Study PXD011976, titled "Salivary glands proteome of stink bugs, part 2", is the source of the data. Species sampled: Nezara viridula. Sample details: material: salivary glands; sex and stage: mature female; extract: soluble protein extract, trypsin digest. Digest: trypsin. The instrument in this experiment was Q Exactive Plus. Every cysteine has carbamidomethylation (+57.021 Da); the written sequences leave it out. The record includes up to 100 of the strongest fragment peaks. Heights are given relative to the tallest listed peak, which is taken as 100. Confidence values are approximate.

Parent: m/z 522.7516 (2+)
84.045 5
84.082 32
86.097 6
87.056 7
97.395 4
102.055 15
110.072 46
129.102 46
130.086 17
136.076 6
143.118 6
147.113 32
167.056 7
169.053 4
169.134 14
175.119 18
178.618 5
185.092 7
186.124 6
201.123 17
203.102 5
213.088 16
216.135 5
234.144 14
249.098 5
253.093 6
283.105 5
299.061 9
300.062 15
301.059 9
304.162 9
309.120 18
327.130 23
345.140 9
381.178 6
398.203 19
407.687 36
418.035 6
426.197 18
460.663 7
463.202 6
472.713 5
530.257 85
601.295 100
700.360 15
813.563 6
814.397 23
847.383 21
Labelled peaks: 601.295 y5+, 530.257 y4+, 327.130 b3-H2O+, 814.397 y7+, 426.197 b4-H2O+, 175.119 y1+, 213.088 b2-H2O+, 102.055 a1+, 700.360 y6+, 304.162 y2+, 345.140 b3+, 87.056 immonium N, 203.102 a2+, 84.045 immonium E-H2O
Possible identities:
#1 ETNVAPEER [0.99]
Calculated monoisotopic mass: 1043.4884 Da
Explained intensity: 43%
Bond coverage: 6 of 8
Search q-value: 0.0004
Protein: Staphylococcal nuclease domain-containing protein 1 (NEZAVI_LOCUS5186, A0A9P0EE14)
Residues: 378-386
Neutral mass: 1043.489 Da
Order not shown by the fragments: E1-T2, P6-E7